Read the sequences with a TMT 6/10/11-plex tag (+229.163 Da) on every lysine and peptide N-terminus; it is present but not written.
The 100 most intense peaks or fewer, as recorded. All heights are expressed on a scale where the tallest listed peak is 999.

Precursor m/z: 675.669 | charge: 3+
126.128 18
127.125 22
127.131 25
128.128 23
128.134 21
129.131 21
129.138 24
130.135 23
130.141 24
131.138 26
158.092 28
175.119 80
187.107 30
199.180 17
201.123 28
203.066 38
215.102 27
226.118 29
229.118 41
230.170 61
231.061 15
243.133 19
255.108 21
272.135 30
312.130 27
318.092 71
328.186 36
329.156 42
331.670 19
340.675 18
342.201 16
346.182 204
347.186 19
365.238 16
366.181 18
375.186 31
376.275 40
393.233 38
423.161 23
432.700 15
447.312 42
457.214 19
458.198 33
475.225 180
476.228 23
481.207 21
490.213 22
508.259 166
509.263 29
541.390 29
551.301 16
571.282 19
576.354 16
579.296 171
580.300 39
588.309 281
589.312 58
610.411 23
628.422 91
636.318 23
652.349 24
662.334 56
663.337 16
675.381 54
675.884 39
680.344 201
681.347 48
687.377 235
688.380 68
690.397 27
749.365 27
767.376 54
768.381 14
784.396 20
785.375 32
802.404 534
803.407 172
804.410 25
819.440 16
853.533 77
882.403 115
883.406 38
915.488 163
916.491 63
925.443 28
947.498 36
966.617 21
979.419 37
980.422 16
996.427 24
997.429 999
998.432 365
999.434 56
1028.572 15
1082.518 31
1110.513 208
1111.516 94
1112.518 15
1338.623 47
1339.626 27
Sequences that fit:
1. YDATSDDLIDVIEGNR (prob. 99%)
Mods: only the fixed ones
Molecular formula: C83[13C]4H138N21[15N]O33
Monoisotopic mass: 2023.9901 Da
Intensity explained: 87%
Backbone bonds with an ion: 14 of 15
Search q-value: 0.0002
Source protein: Guanylate binding protein 128up (128up, P32234)
Taxon: Drosophila melanogaster
Explained peaks: 126.128 (reporter ion), 127.125 (reporter ion), 127.131 (reporter ion), 128.128 (reporter ion), 128.134 (reporter ion), 129.131 (reporter ion), 129.138 (reporter ion), 130.135 (reporter ion), 130.141 (reporter ion), 131.138 (reporter ion), 158.092 (y1-NH3), 175.119 (y1), 187.107 (DV-CO internal), 201.123 (DL-CO internal), 203.066 (SD internal), 215.102 (DV internal), 229.118 (DL internal), 230.170 (intact tag), 231.061 (DD internal), 243.133 (IE internal), 272.135 (y2-NH3), 318.092 (SDD internal), 328.186 (IDV internal), 329.156 (y3-NH3), 342.201 (DLI internal), 346.182 (y3), 347.186 (y3 13C), 365.238 (a1), 393.233 (b1), 457.214 (y4-H2O), 458.198 (y4-NH3), 475.225 (y4), 476.228 (y4 13C), 508.259 (b2), 509.263 (b2 13C), 551.301 (a3), 571.282 (y5-NH3), 579.296 (b3), 580.300 (b3 13C), 588.309 (y5), 589.312 (y5 13C), 652.349 (a4), 662.334 (b4-H2O), 663.337 (b4-H2O 13C), 680.344 (b4), 681.347 (b4 13C), 687.377 (y6), 688.380 (y6 13C), 749.365 (b5-H2O), 767.376 (b5), 768.381 (b5 13C), 784.396 (y7-H2O), 785.375 (y7-NH3), 802.404 (y7), 803.407 (y7 13C), 804.410 (y7 13C2), 882.403 (b6), 883.406 (b6 13C), 915.488 (y8), 916.491 (y8 13C), 979.419 (b7-H2O), 980.422 (b7-H2O 13C), 997.429 (b7), 998.432 (b7 13C), 999.434 (b7 13C2), 1028.572 (y9), 1082.518 (a8), 1110.513 (b8), 1111.516 (b8 13C), 1112.518 (b8 13C2), 1338.623 (b10), 1339.626 (b10 13C)

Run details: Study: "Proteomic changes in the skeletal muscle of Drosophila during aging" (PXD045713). The sample analysed here came from Drosophila melanogaster. Sample details: run type: fraction series; strain: w1118; material: thorax (skeletal muscle), male; mixed conditions: age 1 week and 8 weeks; fraction: 2. The proteins were cleaved with trypsin. Fragment spectra were generated by HCD and measured on Orbitrap Fusion.